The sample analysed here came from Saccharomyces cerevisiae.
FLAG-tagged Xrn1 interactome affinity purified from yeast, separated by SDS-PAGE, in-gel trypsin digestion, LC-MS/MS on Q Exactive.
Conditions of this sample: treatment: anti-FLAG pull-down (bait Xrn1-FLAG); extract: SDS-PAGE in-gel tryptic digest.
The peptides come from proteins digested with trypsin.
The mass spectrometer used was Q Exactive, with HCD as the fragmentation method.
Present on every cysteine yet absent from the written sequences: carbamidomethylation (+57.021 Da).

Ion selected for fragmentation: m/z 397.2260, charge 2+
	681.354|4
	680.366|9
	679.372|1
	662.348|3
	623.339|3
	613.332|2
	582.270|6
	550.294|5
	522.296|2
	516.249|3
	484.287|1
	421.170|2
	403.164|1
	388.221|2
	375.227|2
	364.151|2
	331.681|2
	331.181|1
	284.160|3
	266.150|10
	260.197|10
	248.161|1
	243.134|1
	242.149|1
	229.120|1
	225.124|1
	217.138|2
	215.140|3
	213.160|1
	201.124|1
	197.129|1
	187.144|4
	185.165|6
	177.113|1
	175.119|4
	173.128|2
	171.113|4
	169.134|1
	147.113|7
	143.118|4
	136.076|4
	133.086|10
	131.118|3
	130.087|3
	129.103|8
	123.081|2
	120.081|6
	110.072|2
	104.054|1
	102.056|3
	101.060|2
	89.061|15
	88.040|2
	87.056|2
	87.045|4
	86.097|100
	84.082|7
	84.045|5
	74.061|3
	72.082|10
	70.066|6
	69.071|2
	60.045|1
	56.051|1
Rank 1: LGTFDLK
ID confidence: 0.99
Other candidates: none
Elemental formula: C37H60N8O11 | Calculated mass: 792.4382 Da | Intensity explained: 58% | Bond coverage: 6 of 6 | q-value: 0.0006 | Organism: Saccharomyces cerevisiae
Interpreted peaks:
74.061,imm. T
84.082,imm. K-NH3
86.097,imm. L/I
88.040,imm. D
120.081,imm. F
129.103,y1-H2O
130.087,y1-NH3
143.118,a2
147.113,y1
171.113,b2
201.124,int DL-CO
229.120,int DL
260.197,y2
331.681,y6-H2O²⁺
364.151,int TFD
375.227,y3
388.221,precursor-H2O²⁺
421.170,int GTFD
516.249,b5-H2O
522.296,y4
623.339,y5
662.348,y6-H2O
680.366,y6